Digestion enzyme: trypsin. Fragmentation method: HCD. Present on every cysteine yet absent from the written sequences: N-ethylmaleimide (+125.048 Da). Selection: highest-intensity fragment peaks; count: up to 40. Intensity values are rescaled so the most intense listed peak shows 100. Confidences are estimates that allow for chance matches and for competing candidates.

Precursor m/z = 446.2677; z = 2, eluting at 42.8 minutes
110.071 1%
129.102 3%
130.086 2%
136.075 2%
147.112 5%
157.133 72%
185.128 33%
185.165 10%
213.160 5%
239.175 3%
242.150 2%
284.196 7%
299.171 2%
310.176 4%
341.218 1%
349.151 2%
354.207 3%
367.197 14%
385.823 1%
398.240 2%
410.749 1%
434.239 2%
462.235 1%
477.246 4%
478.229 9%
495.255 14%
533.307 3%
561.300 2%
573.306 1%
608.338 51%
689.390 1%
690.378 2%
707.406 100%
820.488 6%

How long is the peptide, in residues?
A total of 8 residues.

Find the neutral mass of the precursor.
Neutral mass: 890.521 Da; formula: (m/z − 1.00728) × 2.

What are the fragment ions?
y1 +K (147.112), y2 +Y (310.176), y3 +G (367.197), y4 +Q (495.255), y5 +L (608.338), y6 +V (707.406), y6++ (354.207), y7 +L (820.488), y7++ (410.749), b2 +AL (185.128), b3 +V (284.196), y1-H2O (129.102), y1-NH3 (130.086), y4-H2O (477.246), y4-NH3 (478.229), y6-NH3 (690.378), a2 (157.133), int(LV-CO) (185.165), int(LV) (213.160), int(LQ) (242.150), int(LQG) (299.171), int(VLQ) (341.218), int(QGY) (349.151), int(VLQG) (398.240), int(LQGY) (462.235), imm. Y (136.075)

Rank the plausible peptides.
ALVLQGYK, near certain

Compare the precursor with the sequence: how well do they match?
A theoretical m/z of 446.2686 puts the error at -1.9 ppm.

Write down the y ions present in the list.
y1, y2, y3, y4, y5, y6 and y7.

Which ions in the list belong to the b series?
b2 and b3.